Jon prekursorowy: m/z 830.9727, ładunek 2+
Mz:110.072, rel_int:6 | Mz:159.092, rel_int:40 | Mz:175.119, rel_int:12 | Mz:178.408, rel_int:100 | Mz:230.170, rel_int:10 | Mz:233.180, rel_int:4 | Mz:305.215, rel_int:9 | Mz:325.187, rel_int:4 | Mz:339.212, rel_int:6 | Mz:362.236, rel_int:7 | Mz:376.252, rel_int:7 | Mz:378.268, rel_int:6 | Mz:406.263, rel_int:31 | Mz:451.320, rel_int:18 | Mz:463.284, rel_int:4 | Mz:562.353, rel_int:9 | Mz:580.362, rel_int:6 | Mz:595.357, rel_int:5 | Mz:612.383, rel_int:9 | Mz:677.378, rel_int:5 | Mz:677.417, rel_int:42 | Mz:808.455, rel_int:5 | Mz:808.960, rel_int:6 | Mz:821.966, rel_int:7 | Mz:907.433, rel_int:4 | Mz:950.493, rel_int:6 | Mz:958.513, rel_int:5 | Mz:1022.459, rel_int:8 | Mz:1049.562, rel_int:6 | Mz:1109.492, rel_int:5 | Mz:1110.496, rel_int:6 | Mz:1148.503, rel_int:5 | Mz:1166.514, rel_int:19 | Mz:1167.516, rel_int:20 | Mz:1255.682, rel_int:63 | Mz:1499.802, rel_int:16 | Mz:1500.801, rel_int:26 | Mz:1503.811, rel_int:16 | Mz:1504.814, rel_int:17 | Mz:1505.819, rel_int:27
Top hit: (+304.21)-TPSISC(+57.02)VPNLIR
Posterior probability: 90%
Chemical formula: C66[13C]7H126N18[15N]2O21S
Calculated mass: 1659.9303 Da
Mass error: +0.3 ppm
Explained intensity: 29%
Bonds covered: 5 of 11
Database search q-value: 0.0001
From protein: Polyamine-transporting ATPase 13A3 (ATP13A3, Q9H7F0)
Precursor neutral mass: 1659.931 Da
Fragment annotation: 175.12 is y1, 305.22 is whole tag, 325.19 is int PNL, 378.27 is a1, 406.26 is b1, 562.35 is a3, 595.36 is y5-17, 612.38 is y5, 821.97 is prec-18^2+, 950.49 is b6, 958.51 is y8, 1049.56 is b7, 1255.68 is y11

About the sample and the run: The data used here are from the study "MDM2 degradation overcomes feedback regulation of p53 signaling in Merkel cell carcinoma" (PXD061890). organism=Homo sapiens. The protease used was trypsin. Precursors were fragmented using HCD; instrument: Orbitrap Fusion Lumos.